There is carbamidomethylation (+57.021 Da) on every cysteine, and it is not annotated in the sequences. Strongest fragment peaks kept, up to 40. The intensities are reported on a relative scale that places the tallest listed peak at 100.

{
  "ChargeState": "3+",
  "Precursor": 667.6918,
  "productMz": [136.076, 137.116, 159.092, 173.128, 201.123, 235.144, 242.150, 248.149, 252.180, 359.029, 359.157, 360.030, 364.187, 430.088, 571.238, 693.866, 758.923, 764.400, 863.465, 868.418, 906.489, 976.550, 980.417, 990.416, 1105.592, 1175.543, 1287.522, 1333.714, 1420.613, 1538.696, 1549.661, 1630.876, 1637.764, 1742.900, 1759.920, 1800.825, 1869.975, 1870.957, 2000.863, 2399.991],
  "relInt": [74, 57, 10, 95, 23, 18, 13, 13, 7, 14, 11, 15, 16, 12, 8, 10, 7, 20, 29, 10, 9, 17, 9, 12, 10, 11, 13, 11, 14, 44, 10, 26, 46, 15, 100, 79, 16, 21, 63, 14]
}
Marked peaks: y8 = 906.49, y13++ = 758.92, y14 +N = 1630.88, y15 +E = 1759.92, b2 +LQ = 242.15, y1-H2O = 137.12, y12-NH3++ = 693.87, y15-NH3 = 1742.90, y16-H2O = 1869.98, y16-NH3 = 1870.96
Top hit: LQENLQQLQHSTNQLAK(+8)
Confidence in the match: 70%
Other candidates: something else, 30%
Neutral mass: 2000.054 Da

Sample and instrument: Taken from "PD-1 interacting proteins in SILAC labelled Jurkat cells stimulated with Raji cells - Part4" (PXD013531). The biological material was derived from Homo sapiens. Recorded for this sample: strain: Jurkat T cells with heavy-labelled Raji B cells; material: PD-1-OST affinity-purified complexes from cell lysate; extract: Strep-Tactin affinity purification. Digestion: trypsin. Spectra from Orbitrap Fusion Lumos. Fragment peaks have been charge-reduced to 1+ wherever their charge could be determined.